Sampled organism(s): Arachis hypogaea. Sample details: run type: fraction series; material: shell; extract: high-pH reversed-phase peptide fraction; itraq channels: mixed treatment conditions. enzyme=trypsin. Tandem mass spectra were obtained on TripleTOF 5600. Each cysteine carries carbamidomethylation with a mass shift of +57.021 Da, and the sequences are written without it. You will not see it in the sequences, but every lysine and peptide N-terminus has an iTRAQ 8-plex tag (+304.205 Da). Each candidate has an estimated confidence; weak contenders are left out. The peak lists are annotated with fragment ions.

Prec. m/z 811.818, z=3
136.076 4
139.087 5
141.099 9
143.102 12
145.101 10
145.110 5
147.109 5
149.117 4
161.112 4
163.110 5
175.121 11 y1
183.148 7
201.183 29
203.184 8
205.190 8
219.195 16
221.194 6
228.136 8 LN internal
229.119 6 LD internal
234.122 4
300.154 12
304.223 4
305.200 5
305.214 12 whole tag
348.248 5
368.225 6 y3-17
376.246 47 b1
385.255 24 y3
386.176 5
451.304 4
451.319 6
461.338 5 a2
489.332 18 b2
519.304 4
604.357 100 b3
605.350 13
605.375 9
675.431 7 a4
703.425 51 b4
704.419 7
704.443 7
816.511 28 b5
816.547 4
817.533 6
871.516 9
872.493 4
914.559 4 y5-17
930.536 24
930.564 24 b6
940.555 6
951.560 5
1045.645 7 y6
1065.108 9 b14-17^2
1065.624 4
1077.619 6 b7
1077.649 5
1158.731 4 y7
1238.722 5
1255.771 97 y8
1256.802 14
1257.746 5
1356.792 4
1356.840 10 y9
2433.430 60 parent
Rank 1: ALDVLNFTPLNNKPIR - low; alternatively AIDVLNFTPLNNKPIR - low
Measured neutral mass: 2432.432 Da